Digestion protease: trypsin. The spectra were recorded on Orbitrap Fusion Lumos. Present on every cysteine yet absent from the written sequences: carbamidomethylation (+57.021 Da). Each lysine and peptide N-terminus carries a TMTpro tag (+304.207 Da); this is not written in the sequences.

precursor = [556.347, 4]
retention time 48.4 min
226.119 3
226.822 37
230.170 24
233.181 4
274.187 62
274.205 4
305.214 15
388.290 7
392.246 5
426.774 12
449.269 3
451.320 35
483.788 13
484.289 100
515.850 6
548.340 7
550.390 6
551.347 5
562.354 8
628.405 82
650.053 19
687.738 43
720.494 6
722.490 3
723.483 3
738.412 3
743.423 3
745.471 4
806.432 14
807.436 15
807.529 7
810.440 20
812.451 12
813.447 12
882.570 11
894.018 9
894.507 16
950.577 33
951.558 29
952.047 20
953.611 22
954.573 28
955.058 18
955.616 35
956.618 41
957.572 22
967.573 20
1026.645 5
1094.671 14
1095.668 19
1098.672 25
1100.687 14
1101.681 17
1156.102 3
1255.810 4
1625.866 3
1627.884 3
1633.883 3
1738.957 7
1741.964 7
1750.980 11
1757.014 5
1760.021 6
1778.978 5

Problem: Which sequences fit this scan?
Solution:
* KDDPQFKK	0.98

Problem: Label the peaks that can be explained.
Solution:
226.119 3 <unknown>
226.822 37 <unknown>
230.170 24 <unknown>
233.181 4 <unknown>
274.187 62 <unknown>
274.205 4 <unknown>
305.214 15 <whole tag>
388.290 7 <unknown>
392.246 5 <unknown>
426.774 12 <b2^2>
449.269 3 <unknown>
451.320 35 <y1>
483.788 13 <unknown>
484.289 100 <b3^2>
515.850 6 <y3^2>
548.340 7 <unknown>
550.390 6 <unknown>
551.347 5 <unknown>
562.354 8 <unknown>
628.405 82 <y5^2>
650.053 19 <unknown>
687.738 43 <unknown>
720.494 6 <unknown>
722.490 3 <unknown>
723.483 3 <unknown>
738.412 3 <unknown>
743.423 3 <y7^2>
745.471 4 <unknown>
806.432 14 <unknown>
807.436 15 <unknown>
807.529 7 <unknown>
810.440 20 <unknown>
812.451 12 <unknown>
813.447 12 <unknown>
882.570 11 <unknown>
894.018 9 <unknown>
894.507 16 <unknown>
950.577 33 <unknown>
951.558 29 <unknown>
952.047 20 <unknown>
953.611 22 <unknown>
954.573 28 <unknown>
955.058 18 <unknown>
955.616 35 <unknown>
956.618 41 <unknown>
957.572 22 <unknown>
967.573 20 <b3>
1026.645 5 <unknown>
1094.671 14 <unknown>
1095.668 19 <unknown>
1098.672 25 <unknown>
1100.687 14 <unknown>
1101.681 17 <unknown>
1156.102 3 <unknown>
1255.810 4 <y5>
1625.866 3 <unknown>
1627.884 3 <unknown>
1633.883 3 <unknown>
1738.957 7 <unknown>
1741.964 7 <unknown>
1750.980 11 <unknown>
1757.014 5 <unknown>
1760.021 6 <unknown>
1778.978 5 <unknown>

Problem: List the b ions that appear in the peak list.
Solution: b2 and b3.

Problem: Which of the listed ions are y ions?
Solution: y1, y3, y5 and y7.

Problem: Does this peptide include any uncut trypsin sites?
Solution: 2 in total, after K1 and K7.